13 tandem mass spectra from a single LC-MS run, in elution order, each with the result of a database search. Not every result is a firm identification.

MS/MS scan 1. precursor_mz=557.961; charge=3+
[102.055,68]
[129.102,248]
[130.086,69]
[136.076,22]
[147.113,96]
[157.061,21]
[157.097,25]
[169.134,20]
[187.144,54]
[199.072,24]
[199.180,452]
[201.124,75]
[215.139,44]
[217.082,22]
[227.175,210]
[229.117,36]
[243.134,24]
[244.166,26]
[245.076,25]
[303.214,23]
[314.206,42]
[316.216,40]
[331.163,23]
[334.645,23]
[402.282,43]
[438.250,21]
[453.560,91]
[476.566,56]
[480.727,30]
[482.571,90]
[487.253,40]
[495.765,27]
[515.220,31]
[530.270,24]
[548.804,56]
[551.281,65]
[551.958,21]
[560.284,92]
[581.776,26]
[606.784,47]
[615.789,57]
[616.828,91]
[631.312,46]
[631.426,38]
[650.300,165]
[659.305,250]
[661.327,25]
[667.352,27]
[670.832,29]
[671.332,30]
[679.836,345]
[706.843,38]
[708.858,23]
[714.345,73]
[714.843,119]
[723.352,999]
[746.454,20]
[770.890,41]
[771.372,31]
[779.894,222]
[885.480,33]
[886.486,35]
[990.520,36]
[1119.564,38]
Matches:
1. LLSPVSREENREDK	0.99
Backbone bonds with an ion: 7 of 13
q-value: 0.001
Protein match: Liprin-alpha-4 (PPFIA4, O75335)
Residues the ladder does not order: S6-E9, N10-D13
Identified fragments: y1 = 147.113, y5 = 661.327, y5²⁺ = 331.163, y9²⁺ = 581.776, y10²⁺ = 631.312, y11²⁺ = 679.836, y11³⁺ = 453.560, y12²⁺ = 723.352, y12³⁺ = 482.571, y13²⁺ = 779.894, b2 = 227.175, b3 = 314.206, y1-H2O = 129.102, y1-NH3 = 130.086, y11-H2O²⁺ = 670.832, y12-H2O²⁺ = 714.345, y12-NH3²⁺ = 714.843, y13-H2O²⁺ = 770.890, a2 = 199.180, parent-H2O³⁺ = 551.958, internal LS = 201.124, internal ED-CO = 217.082, internal ED = 245.076, internal NRED = 515.220, imm E = 102.055, y11-H2O²⁺ isotope = 671.332

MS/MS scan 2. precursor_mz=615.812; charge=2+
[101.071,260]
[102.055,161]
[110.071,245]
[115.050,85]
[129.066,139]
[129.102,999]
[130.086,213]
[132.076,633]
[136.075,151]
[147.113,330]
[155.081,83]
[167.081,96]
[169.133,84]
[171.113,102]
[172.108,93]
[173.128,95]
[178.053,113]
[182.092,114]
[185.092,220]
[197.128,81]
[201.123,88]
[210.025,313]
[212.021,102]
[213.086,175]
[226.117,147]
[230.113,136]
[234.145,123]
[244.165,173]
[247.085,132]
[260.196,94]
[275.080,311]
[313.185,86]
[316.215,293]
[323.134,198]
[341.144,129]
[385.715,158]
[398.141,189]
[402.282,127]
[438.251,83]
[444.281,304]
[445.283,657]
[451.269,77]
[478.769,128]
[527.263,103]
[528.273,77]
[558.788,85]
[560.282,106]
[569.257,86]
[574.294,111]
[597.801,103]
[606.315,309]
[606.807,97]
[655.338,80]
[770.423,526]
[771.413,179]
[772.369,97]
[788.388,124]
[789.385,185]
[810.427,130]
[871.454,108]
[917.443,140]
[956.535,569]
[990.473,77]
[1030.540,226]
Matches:
1. NC[Carbamidomethyl]PDQDLKIK	0.90
Backbone bonds with an ion: 4 of 9
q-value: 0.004
Protein match: Calcium-dependent secretion activator 1 (CADPS, Q9ULU8)
Residues the ladder does not order: P3-K8
Identified fragments: y1 = 147.113, y2 = 260.196, y8 = 956.535, y8²⁺ = 478.769, y9²⁺ = 558.788, b2 = 275.080, y1-H2O = 129.102, y1-NH3 = 130.086, a2 = 247.085, parent-H2O²⁺ = 606.807, imm Q = 101.071

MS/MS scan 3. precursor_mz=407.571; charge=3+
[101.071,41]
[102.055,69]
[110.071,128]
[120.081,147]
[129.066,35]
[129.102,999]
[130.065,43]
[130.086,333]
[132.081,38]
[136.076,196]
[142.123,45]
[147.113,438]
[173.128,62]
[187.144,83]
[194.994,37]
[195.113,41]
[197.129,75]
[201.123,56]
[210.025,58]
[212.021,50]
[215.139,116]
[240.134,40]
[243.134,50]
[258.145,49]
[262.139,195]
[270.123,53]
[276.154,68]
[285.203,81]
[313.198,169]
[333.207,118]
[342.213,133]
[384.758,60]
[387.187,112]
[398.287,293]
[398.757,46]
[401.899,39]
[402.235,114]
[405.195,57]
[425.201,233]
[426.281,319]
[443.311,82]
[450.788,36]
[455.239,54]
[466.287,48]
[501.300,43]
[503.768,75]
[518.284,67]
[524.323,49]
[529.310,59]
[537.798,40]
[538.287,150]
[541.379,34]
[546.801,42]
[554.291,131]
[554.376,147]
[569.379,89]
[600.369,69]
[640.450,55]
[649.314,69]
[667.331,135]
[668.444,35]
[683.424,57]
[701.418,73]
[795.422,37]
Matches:
1. RGVLKEIYDK	0.99
Backbone bonds with an ion: 7 of 9
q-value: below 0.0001
Protein match: Phosphatase and actin regulator 1 (PHACTR1, Q9C0D0)
Residues the ladder does not order: R1-V3
Identified fragments: y1 = 147.113, y2 = 262.139, y3 = 425.201, y4 = 538.287, y5 = 667.331, y6 = 795.422, b3 = 313.198, b4 = 426.281, b5 = 554.376, b6 = 683.424, b6²⁺ = 342.213, b7²⁺ = 398.757, b9²⁺ = 537.798, y1-H2O = 129.102, y1-NH3 = 130.086, y5-H2O = 649.314, b6-H2O²⁺ = 333.207, a3 = 285.203, a4 = 398.287, parent-NH3³⁺ = 401.899, internal EI-CO = 215.139, internal KE-H2O = 240.134, internal EI = 243.134, internal KE = 258.145, imm E = 102.055, imm Y = 136.076

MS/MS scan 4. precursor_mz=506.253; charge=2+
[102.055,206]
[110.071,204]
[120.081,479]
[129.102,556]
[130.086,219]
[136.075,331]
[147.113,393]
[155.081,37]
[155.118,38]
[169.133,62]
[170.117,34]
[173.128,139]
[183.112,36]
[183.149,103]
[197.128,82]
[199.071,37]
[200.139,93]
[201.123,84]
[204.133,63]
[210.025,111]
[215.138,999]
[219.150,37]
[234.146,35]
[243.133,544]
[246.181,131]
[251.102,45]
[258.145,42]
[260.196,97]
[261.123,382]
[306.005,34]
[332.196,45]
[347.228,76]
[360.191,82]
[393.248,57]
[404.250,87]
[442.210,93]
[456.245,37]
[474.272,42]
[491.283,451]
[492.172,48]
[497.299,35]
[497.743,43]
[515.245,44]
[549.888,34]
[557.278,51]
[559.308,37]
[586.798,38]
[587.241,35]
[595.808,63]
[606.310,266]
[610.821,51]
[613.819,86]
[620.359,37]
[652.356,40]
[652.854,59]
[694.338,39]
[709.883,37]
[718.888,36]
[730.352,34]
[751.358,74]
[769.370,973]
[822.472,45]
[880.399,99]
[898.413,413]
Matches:
1. LEYDSGSLK	0.99
Backbone bonds with an ion: 8 of 8
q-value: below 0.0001
Protein match: Neuron navigator 1 (NAV1, Q8NEY1)
Residues the ladder does not order: none
Identified fragments: y1 = 147.113, y2 = 260.196, y3 = 347.228, y4 = 404.250, y5 = 491.283, y6 = 606.310, y7 = 769.370, y8 = 898.413, b2 = 243.133, y1-H2O = 129.102, y1-NH3 = 130.086, y7-H2O = 751.358, y8-H2O = 880.399, a2 = 215.138, parent-NH3²⁺ = 497.743, internal SL-CO = 173.128, internal SL-H2O = 183.112, internal SL = 201.123, internal GSL = 258.145, imm E = 102.055, imm Y = 136.075

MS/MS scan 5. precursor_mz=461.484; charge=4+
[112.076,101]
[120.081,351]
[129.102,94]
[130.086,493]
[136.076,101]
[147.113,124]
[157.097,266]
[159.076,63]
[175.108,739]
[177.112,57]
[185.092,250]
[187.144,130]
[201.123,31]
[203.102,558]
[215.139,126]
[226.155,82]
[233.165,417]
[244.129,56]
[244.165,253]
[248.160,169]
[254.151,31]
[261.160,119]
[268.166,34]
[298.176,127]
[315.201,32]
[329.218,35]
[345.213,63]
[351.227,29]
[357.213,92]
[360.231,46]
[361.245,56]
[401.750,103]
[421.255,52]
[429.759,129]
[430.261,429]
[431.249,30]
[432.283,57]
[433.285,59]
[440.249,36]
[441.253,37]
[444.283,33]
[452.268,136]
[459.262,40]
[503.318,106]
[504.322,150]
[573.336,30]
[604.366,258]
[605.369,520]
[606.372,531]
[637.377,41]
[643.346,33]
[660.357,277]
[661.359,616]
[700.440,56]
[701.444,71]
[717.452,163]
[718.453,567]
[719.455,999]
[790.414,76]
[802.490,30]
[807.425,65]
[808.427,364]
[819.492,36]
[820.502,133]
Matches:
1. LENC[Carbamidomethyl]NYAVELGKHPAK	0.90
Backbone bonds with an ion: 5 of 15
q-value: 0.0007
Protein match: Plastin-3 (PLS3, P13797)
Residues the ladder does not order: L1-V8, E9-L10, G11-K12, P14-A15
Identified fragments: y1 = 147.113, y3 = 315.201, y4 = 452.268, y6 = 637.377, y8²⁺ = 440.249, y1-H2O = 129.102, y1-NH3 = 130.086, y2-NH3 = 201.123, y3-NH3 = 298.176, y8-H2O²⁺ = 431.249, a2 = 215.139, imm Y = 136.076
Looks chimeric with: IFSEVTPK, 2+, precursor 460.76. Ions: y2 = 244.165, b2 = 261.160, y3 = 345.213, y4 = 444.283, y6 = 660.357, y7 = 807.425

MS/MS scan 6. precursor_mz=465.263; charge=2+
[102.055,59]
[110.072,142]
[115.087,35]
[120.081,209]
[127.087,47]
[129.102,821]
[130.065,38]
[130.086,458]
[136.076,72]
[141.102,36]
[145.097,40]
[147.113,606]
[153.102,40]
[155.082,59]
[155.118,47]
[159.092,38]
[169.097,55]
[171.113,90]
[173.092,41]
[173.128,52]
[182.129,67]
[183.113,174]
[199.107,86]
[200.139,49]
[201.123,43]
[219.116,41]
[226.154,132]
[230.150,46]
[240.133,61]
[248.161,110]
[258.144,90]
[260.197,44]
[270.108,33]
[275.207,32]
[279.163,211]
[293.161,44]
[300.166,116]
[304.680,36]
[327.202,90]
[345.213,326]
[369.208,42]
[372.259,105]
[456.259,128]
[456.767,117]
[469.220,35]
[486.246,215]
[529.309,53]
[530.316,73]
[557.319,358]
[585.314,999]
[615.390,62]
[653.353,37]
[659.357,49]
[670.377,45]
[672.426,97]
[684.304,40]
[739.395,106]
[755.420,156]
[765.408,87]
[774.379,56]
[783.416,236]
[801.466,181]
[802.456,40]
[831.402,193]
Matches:
1. [Acetyl]-TRWVPTK	0.99
Backbone bonds with an ion: 5 of 6
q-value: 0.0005
Protein match: Dedicator of cytokinesis protein 1 (DOCK1, Q14185)
Residues the ladder does not order: T1-R2
Identified fragments: y1 = 147.113, y2 = 248.161, y3 = 345.213, b2 = 300.166, b3 = 486.246, b4 = 585.314, b4²⁺ = 293.161, b6 = 783.416, y1-H2O = 129.102, y1-NH3 = 130.086, y2-H2O = 230.150, y3-H2O = 327.202, b3-NH3 = 469.220, b6-H2O = 765.408, a4 = 557.319, a6 = 755.420, parent-H2O²⁺ = 456.259, internal PT-CO = 171.113, internal PT = 199.107, imm W = 159.092

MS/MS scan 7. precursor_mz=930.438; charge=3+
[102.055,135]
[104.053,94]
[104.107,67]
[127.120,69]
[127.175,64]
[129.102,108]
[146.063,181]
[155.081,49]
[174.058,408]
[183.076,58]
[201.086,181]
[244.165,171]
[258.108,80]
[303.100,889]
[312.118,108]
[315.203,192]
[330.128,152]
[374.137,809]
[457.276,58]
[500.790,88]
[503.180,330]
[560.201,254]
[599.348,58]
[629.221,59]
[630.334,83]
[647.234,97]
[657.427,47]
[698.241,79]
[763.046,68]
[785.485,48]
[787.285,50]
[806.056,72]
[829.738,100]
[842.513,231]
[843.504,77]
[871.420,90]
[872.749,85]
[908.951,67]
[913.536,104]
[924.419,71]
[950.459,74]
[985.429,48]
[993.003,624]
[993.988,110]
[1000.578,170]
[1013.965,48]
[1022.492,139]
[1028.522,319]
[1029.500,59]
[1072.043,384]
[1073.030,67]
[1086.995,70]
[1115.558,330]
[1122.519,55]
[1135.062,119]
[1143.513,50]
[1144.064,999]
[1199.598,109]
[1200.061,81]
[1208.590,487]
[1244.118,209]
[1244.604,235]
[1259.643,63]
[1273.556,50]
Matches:
1. [Acetyl]-MEAEGSSAPARAGSGEGSDSAGGATLKAPK	0.99
Backbone bonds with an ion: 17 of 29
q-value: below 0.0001
Protein match: 3',5'-cyclic-AMP phosphodiesterase 4D (PDE4D, Q08499)
Residues the ladder does not order: P9-A10, R11-E16, G17-D19, G23-A24, T25-K27, P29-K30
Identified fragments: y2 = 244.165, y3 = 315.203, y6 = 657.427, y8 = 785.485, y9 = 842.513, y10 = 913.536, y10²⁺ = 457.276, y11 = 1000.578, y11²⁺ = 500.790, y14 = 1259.643, y14²⁺ = 630.334, y20²⁺ = 908.951, y22²⁺ = 993.003, y23²⁺ = 1028.522, y24²⁺ = 1072.043, y25²⁺ = 1115.558, y26²⁺ = 1144.064, y27²⁺ = 1208.590, y27³⁺ = 806.056, y28²⁺ = 1244.118, y28³⁺ = 829.738, y29³⁺ = 872.749, b1 = 174.058, b2 = 303.100, b3 = 374.137, b4 = 503.180, b5 = 560.201, b6 = 647.234, y1-H2O = 129.102, y26-H2O²⁺ = 1135.062, y27-NH3²⁺ = 1200.061, b6-H2O = 629.221, b8-H2O = 787.285, a1 = 146.063, internal EA-H2O = 183.076, internal EA = 201.086, internal AEG = 258.108, internal EAE-H2O = 312.118, internal EAE = 330.128, imm E = 102.055, imm M = 104.053

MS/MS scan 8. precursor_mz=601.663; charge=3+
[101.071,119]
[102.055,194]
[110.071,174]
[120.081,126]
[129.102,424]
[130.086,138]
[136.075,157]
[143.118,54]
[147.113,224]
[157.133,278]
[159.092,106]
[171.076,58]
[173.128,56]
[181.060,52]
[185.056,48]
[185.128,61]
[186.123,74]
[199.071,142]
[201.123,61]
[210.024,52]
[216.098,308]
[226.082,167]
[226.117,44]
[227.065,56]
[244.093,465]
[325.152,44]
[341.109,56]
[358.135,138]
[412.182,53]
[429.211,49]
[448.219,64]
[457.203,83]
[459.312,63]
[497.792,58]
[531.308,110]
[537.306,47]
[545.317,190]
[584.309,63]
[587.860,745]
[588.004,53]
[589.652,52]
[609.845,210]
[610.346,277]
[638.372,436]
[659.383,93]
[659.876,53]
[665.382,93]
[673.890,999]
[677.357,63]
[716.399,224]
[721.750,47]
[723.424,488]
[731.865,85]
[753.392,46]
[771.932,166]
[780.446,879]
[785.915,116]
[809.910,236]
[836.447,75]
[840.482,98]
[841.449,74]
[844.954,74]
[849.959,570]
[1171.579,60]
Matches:
1. NENVATLSVSSLERRK	0.99
Backbone bonds with an ion: 7 of 15
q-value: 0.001
Protein match: Adhesion G protein-coupled receptor B1 (ADGRB1, O14514)
Residues the ladder does not order: N1-E2, T6-L7, S8-E13
Identified fragments: y1 = 147.113, y3 = 459.312, y9²⁺ = 531.308, y11²⁺ = 638.372, y12²⁺ = 673.890, y13²⁺ = 723.424, y14²⁺ = 780.446, b2 = 244.093, b3 = 358.135, b4 = 457.203, y1-H2O = 129.102, y1-NH3 = 130.086, y12-NH3²⁺ = 665.382, y14-NH3²⁺ = 771.932, y15-NH3²⁺ = 836.447, b2-H2O = 226.082, b2-NH3 = 227.065, b3-NH3 = 341.109, a2 = 216.098, a4 = 429.211, internal LS-CO = 173.128, internal LS = 201.123, imm E = 102.055

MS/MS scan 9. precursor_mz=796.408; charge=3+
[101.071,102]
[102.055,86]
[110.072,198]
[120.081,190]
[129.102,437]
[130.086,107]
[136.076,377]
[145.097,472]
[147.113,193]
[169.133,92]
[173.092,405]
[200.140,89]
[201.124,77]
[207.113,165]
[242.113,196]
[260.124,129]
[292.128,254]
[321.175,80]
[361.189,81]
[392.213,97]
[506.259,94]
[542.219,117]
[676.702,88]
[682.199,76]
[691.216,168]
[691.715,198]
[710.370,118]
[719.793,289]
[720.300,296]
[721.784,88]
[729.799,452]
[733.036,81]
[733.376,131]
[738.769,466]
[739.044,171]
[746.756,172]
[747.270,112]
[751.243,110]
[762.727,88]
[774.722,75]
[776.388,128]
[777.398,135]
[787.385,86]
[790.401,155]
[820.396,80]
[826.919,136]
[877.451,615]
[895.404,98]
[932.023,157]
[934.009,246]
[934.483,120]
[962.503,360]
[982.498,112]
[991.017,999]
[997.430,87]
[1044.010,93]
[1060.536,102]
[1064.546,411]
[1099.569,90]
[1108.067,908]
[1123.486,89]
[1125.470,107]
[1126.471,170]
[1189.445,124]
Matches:
1. TASFGGITVLTRGDSTSSTRSTGK	0.90
Backbone bonds with an ion: 11 of 23
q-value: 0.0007
Protein match: cAMP-regulated phosphoprotein 21 (ARPP21, Q9UBL0)
Residues the ladder does not order: G6-I7, L10-D14, S15-R20, S21-G23
Identified fragments: y1 = 147.113, y4 = 392.213, y10²⁺ = 506.259, y15²⁺ = 777.398, y16²⁺ = 826.919, y17²⁺ = 877.451, y19²⁺ = 962.503, y20²⁺ = 991.017, y21²⁺ = 1064.546, y22²⁺ = 1108.067, y22³⁺ = 739.044, y23³⁺ = 762.727, b2 = 173.092, b3 = 260.124, y1-H2O = 129.102, y1-NH3 = 130.086, y20-NH3²⁺ = 982.498, b3-H2O = 242.113, a2 = 145.097, parent-H2O³⁺ = 790.401, internal TV = 201.124, internal SFG = 292.128, imm F = 120.081

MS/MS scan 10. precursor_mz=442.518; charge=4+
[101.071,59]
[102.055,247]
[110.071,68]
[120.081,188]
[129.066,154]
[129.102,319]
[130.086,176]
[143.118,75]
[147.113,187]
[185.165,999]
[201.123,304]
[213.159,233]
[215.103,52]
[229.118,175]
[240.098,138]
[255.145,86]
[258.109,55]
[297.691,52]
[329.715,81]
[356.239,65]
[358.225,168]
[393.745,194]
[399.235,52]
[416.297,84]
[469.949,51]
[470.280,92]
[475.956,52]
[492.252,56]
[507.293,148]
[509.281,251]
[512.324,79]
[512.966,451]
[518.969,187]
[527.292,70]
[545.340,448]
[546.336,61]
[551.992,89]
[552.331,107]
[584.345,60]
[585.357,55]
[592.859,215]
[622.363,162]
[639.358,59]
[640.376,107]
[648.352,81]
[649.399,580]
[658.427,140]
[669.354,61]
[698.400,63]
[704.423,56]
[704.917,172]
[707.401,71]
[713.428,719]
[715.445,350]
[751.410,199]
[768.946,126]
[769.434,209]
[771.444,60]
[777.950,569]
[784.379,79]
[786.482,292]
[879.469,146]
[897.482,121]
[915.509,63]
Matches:
1. LVEQLRIEAGIERIK	0.99
Backbone bonds with an ion: 11 of 14
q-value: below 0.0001
Protein match: Guanine nucleotide-binding protein G(I)/G(S)/G(O) subunit gamma-7 (GNG7, O60262)
Residues the ladder does not order: R6-E8, R13-I14
Identified fragments: y1 = 147.113, y3 = 416.297, y4 = 545.340, y5 = 658.427, y5²⁺ = 329.715, y6 = 715.445, y6²⁺ = 358.225, y7 = 786.482, y7²⁺ = 393.745, y10²⁺ = 592.859, y11²⁺ = 649.399, y12²⁺ = 713.428, y12³⁺ = 475.956, y13²⁺ = 777.950, y13³⁺ = 518.969, y14³⁺ = 551.992, b2 = 213.159, y1-H2O = 129.102, y1-NH3 = 130.086, y10-NH3²⁺ = 584.345, y12-H2O²⁺ = 704.423, y12-NH3²⁺ = 704.917, y13-H2O²⁺ = 768.946, y13-NH3²⁺ = 769.434, a2 = 185.165, internal AG = 129.066, internal VE-CO = 201.123, internal VE = 229.118, internal EQ-H2O = 240.098, internal EQ = 258.109, internal RIE = 399.235, internal EQLR = 527.292, imm Q = 101.071, imm E = 102.055, y14³⁺ isotope = 552.331

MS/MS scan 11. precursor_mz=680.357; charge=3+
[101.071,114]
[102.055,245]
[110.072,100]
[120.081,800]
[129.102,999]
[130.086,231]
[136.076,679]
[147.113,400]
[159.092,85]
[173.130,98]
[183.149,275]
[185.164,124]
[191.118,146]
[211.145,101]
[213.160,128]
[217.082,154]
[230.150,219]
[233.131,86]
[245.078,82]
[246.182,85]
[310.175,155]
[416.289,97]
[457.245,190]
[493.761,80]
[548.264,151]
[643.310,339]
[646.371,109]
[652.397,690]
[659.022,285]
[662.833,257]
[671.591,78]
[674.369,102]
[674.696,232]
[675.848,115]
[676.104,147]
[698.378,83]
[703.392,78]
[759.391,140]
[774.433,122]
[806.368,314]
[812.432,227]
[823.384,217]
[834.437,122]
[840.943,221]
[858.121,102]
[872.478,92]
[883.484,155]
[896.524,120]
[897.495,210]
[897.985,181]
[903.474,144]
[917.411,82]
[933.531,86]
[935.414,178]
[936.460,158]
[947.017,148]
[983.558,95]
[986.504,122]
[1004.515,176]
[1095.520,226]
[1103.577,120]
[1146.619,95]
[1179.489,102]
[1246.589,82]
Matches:
1. RYNVLGAETVLNQM[Oxidation]RMK	0.80
2. RYNVLGAETVLNQMRM[Oxidation]K	0.20
These differ only in where the modification sits.
Protein match: Heterogeneous nuclear ribonucleoprotein U-like protein 2 (HNRNPUL2, Q1KMD3)
Identified fragments (top candidate): y1 = 147.113, y6 = 823.384, y7 = 936.460, b5 = 646.371, b6 = 703.392, b7 = 774.433, b8 = 903.474, b9 = 1004.515, b10 = 1103.577, y1-H2O = 129.102, y1-NH3 = 130.086, y6-CH4SO = 759.391, y6-NH3 = 806.368, y7-CH4SO = 872.478, b9-H2O = 986.504, b9-H2O²⁺ = 493.761, parent-CH4SO³⁺ = 659.022, imm Q = 101.071, imm E = 102.055, imm Y = 136.076

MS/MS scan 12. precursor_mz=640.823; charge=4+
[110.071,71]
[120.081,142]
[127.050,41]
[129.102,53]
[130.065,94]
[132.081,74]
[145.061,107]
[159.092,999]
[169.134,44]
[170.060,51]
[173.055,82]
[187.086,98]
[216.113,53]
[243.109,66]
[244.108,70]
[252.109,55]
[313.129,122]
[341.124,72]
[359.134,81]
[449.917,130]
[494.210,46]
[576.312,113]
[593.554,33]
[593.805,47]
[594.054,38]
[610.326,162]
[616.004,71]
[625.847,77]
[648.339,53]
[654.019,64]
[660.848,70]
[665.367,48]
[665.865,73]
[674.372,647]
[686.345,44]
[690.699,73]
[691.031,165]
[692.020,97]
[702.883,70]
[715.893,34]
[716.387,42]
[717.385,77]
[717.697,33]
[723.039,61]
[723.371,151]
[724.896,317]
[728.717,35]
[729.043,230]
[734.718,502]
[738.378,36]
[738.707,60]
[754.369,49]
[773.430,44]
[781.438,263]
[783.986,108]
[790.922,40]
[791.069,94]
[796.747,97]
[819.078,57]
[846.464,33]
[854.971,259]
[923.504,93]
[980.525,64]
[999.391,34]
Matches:
1. DGWNQNHFITPVSTLERDRFK	0.99
Backbone bonds with an ion: 10 of 20
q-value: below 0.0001
Protein match: Plakophilin-4 (PKP4, Q99569)
Residues the ladder does not order: D1-G2, N4-Q5, S13-K21
Identified fragments: y9²⁺ = 576.312, y10²⁺ = 625.847, y11²⁺ = 674.372, y11³⁺ = 449.917, y12²⁺ = 724.896, y13²⁺ = 781.438, y14²⁺ = 854.971, y15²⁺ = 923.504, y15³⁺ = 616.004, y16²⁺ = 980.525, y16³⁺ = 654.019, y18³⁺ = 734.718, y19³⁺ = 796.747, b2 = 173.055, b3 = 359.134, y1-H2O = 129.102, y11-H2O²⁺ = 665.367, y11-NH3²⁺ = 665.865, y12-H2O²⁺ = 715.893, y12-NH3²⁺ = 716.387, y14-NH3²⁺ = 846.464, b3-H2O = 341.124, a2 = 145.061, internal GW-CO = 216.113, internal NQ = 243.109, internal GW = 244.108, internal NH = 252.109, internal NQNH = 494.210, imm H = 110.071, imm F = 120.081, imm W = 159.092

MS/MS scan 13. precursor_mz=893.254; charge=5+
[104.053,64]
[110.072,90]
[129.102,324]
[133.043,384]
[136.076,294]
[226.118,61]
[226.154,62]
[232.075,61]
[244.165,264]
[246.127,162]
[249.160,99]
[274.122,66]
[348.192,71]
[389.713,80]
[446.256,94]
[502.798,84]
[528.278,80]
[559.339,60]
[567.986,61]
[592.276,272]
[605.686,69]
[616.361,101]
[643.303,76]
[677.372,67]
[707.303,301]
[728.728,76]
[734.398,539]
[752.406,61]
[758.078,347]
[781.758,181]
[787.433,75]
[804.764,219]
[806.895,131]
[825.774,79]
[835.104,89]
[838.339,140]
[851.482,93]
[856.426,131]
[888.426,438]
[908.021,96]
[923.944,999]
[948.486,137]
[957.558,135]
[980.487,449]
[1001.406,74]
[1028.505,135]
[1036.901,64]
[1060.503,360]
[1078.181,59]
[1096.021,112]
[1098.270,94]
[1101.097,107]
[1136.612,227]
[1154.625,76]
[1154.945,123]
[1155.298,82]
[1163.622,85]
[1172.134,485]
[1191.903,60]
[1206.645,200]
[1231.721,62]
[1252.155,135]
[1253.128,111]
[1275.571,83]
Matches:
1. SNKPIHTIILNPHVHLVGDDAAC[Carbamidomethyl]IAYIRLTQYMDGSGM[Oxidation]PK	0.99
Backbone bonds with an ion: 21 of 39
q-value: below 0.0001
Protein match: Calcium/calmodulin-dependent protein kinase type II subunit delta (CAMK2D, Q13557)
Residues the ladder does not order: S1-H6, P12-H15, G18-D20, I27-Q31, G35-M38, P39-K40
Identified fragments: y2 = 244.165, y6 = 592.276, y7 = 707.303, y8 = 838.339, y9 = 1001.406, y14²⁺ = 806.895, y15²⁺ = 888.426, y16²⁺ = 923.944, y17²⁺ = 980.487, y18²⁺ = 1060.503, y19²⁺ = 1096.021, b6 = 677.372, b7²⁺ = 389.713, b8²⁺ = 446.256, b9²⁺ = 502.798, b10²⁺ = 559.339, b11 = 1231.721, b11²⁺ = 616.361, b15²⁺ = 851.482, b15³⁺ = 567.986, b16²⁺ = 908.021, b16³⁺ = 605.686, b17²⁺ = 957.558, b20²⁺ = 1101.097, b20³⁺ = 734.398, b21²⁺ = 1136.612, b21³⁺ = 758.078, b22²⁺ = 1172.134, b22³⁺ = 781.758, b23²⁺ = 1252.155, b23³⁺ = 835.104, b31³⁺ = 1154.625, y1-H2O = 129.102, y2-H2O = 226.154, y6-CH4SO = 528.278, y7-CH4SO = 643.303, y15-CH4SO²⁺ = 856.426, y17-CH4SO²⁺ = 948.486, y18-CH4SO²⁺ = 1028.505, b22-NH3²⁺ = 1163.622, internal AC[Carbamidomethyl] = 232.075, internal C[Carbamidomethyl]I-CO = 246.127, internal C[Carbamidomethyl]I = 274.122, internal IAY = 348.192, imm M = 104.053, imm H = 110.072, imm C(cam) = 133.043, imm Y = 136.076

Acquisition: Biological source: Homo sapiens. Sarkosyl-insoluble pellets dissolved in hexafluoroisopropanol, dried, reduced/alkylated in urea, digested with Lys-C then trypsin, desalted on C18/Poros R3 stage tips; label-free LC-MS/MS on Q Exactive Plus Orbitrap. Sample conditions: material: brain; extract: sarkosyl-insoluble fraction; clinical group: Parkinson's disease; method: label-free LC-MS/MS, Q Exactive Plus. Enzyme used for proteolysis: trypsin. MS2 fragmentation method: HCD.